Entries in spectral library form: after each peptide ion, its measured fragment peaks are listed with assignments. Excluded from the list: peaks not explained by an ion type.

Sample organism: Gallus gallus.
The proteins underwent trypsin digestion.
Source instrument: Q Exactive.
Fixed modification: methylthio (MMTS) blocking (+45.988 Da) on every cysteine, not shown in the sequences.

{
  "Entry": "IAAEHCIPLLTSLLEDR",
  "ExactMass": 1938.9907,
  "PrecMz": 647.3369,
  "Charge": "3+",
  "peak_list": [[102.055,15,"imm E"],[110.072,51,"imm H"],[185.126,22,"b2"],[290.145,34,"y2"],[419.190,38,"y3"],[441.206,16,"b8++"],[522.264,17,"b5"],[532.274,75,"y4"],[639.319,9,"b12-H2O++"],[645.353,53,"y5"],[671.263,58,"b6"],[732.386,91,"y6"],[752.393,24,"b14-H2O++"],[784.348,92,"b7"],[833.437,100,"y7"],[946.507,30,"y8"],[994.479,71,"b9"]]
}
Reliability: 99%

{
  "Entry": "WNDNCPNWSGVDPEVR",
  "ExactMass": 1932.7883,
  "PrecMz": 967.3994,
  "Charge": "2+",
  "peak_list": [[102.054,3,"imm E"],[159.091,32,"imm W"],[175.119,25,"y1"],[212.104,6,"PN internal"],[230.077,5,"ND internal"],[274.189,18,"y2"],[284.102,8,"b2-NH3"],[301.130,4,"b2"],[344.123,3,"NDN internal"],[416.156,3,"b3"],[483.260,3,"y4-NH3"],[500.283,100,"y4"],[513.176,5,"b4-NH3"],[615.309,9,"y5"],[662.172,5,"b5-NH3"],[771.398,17,"y7"],[858.430,24,"y8"],[1044.512,10,"y9"],[1158.564,5,"y10"],[1255.606,53,"y11"],[1404.607,9,"y12"],[1518.652,6,"y13"],[1633.664,5,"y14"]]
}
Reliability: 99%

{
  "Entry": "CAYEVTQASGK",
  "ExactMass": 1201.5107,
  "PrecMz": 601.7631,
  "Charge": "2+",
  "peak_list": [[122.009,7,"a1"],[129.101,35,"y1-H2O"],[136.076,100,"imm Y"],[193.047,24,"a2"],[204.134,22,"y2"],[221.042,15,"b2"],[362.203,16,"y4"],[473.237,7,"y5-NH3"],[490.260,6,"y5"],[591.310,38,"y6"],[690.378,38,"y7"],[801.406,7,"y8-H2O"],[819.420,29,"y8"],[982.485,15,"y9"]]
}
Reliability: 99%

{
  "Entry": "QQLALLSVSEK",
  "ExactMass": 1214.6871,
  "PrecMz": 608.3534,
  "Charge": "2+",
  "peak_list": [[101.071,100,"a1"],[102.054,20,"imm E"],[130.088,39,"y1-NH3"],[258.144,34,"y2-H2O"],[276.155,33,"y2"],[282.181,50,"LSV-H2O internal"],[300.192,51,"LSV internal"],[353.187,92,"b3-NH3"],[363.188,58,"y3"],[424.220,31,"b4-NH3"],[462.253,22,"y4"],[549.289,61,"y5"],[599.348,96,"prec-H2O++"],[662.372,58,"y6"],[775.455,59,"y7"],[846.490,65,"y8"],[959.577,48,"y9"]]
}
Reliability: 99%